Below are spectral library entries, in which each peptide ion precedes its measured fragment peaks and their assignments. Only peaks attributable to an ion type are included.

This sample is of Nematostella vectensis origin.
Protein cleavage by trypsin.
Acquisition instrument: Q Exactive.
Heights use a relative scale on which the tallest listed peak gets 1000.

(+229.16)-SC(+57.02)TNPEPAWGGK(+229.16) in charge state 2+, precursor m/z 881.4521
[159.091,45] imm. W
[169.096,38] int PA
[227.102,49] int PE
[230.169,796] cleaved tag
[289.206,62] a1
[317.201,182] b1
[376.274,191] y1
[433.295,194] y2
[449.236,114] a2
[477.231,206] b2
[490.316,489] y3
[550.284,135] a3
[578.278,200] b3
[664.326,184] a4
[674.309,47] b4-H2O
[676.395,301] y4
[692.320,727] b4
[747.431,92] y5
[789.373,64] b5
[844.484,1000] y6
[872.443,75] precursor-H2O^2
[872.937,168] precursor-NH3^2
[890.420,163] a6
[918.414,559] b6
[955.517,38] y7-H2O
[973.528,58] y7
[1015.469,36] b7
[1058.510,49] a8
[1070.578,472] y8
[1086.504,132] b8
[1184.620,69] y9
[1244.590,52] a9
[1272.583,71] b9
[1285.670,49] y10
Assignment confidence: 99%

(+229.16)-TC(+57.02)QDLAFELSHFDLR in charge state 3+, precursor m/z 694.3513
[101.071,28] imm. Q
[102.054,118] imm. E
[110.071,352] imm. H
[112.087,28] imm. R-NH3
[120.081,841] imm. F
[158.092,33] y1-NH3
[175.118,223] y1
[191.117,52] int AF-CO
[197.103,34] int SH-CO
[201.123,39] int LS
[219.112,45] int AF
[225.097,93] int SH
[230.169,86] cleaved tag
[244.092,29] int QD
[249.122,53] int FE-CO
[271.175,46] y2-NH3
[277.117,98] int FE
[285.134,33] int HF
[288.202,918] y2
[331.216,78] b1
[338.180,19] int LSH
[372.165,27] int SHF
[400.160,65] int HFD
[403.229,40] y3
[487.191,57] int SHFD
[491.246,134] b2
[550.297,101] y4
[619.305,116] b3
[687.355,193] y5
[717.304,48] b4-NH3
[734.331,1000] b4
[774.386,264] y6
[819.417,20] a5
[847.415,318] b5
[887.469,184] y7
[890.459,31] a6
[900.439,22] b6-H2O
[918.452,459] b6
[998.499,32] y8-H2O
[1016.513,121] y8
[1037.525,25] a7
[1065.521,74] b7
[1163.579,100] y9
[1194.561,105] b8
[1234.615,49] y10
Assignment confidence: 99%

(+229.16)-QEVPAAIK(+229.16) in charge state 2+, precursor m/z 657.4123
[169.096,19] int PA
[230.169,592] cleaved tag
[240.133,65] int PAA
[330.232,133] a1
[353.217,28] int PAAI
[358.227,262] b1
[364.746,16] y5^2
[376.274,408] y1
[459.274,149] a2
[470.244,10] b2-NH3
[487.269,882] b2
[489.358,162] y2
[558.342,179] a3
[560.394,155] y3
[586.337,602] b3
[631.431,64] y4
[648.409,28] precursor-H2O^2
[648.898,60] precursor-NH3^2
[683.388,33] b4
[726.428,15] a5
[728.483,1000] y5
[754.425,90] b5
[797.469,21] a6
[825.462,154] b6
[827.551,137] y6
[938.544,83] b7
[956.594,118] y7
Assignment confidence: 99%